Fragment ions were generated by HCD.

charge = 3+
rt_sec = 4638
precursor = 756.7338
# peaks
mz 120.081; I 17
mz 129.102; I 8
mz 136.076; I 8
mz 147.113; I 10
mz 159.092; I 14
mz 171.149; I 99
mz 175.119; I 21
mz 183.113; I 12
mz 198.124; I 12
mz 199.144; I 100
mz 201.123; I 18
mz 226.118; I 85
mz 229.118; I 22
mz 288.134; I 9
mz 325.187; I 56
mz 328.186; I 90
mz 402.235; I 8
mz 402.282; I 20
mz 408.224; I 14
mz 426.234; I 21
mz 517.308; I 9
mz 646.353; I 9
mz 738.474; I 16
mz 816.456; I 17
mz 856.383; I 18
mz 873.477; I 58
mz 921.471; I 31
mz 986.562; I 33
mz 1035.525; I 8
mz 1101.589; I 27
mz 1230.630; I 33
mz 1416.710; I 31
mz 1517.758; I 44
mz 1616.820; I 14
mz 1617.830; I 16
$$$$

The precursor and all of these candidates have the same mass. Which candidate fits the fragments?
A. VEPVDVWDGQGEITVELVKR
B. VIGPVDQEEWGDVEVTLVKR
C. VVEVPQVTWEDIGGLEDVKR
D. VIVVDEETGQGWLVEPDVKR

Answer: C

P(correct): 99%
Peak labels: 159.092 imm W | 171.149 a2 | 175.119 y1 | 183.113 internal-VT-H2O | 198.124 internal-PQ-CO | 199.144 b2 | 201.123 internal-VT | 226.118 internal-PQ | 229.118 internal-VE | 288.134 internal-TW | 325.187 internal-VPQ | 328.186 b3 | 402.282 y3 | 426.234 internal-PQVT | 517.308 y4 | 646.353 y5 | 816.456 y7 | 873.477 y8 | 921.471 y16++ | 986.562 y9 | 1035.525 y18++ | 1101.589 y10 | 1230.630 y11 | 1416.710 y12 | 1517.758 y13 | 1616.820 y14 | 1617.830 y14 13C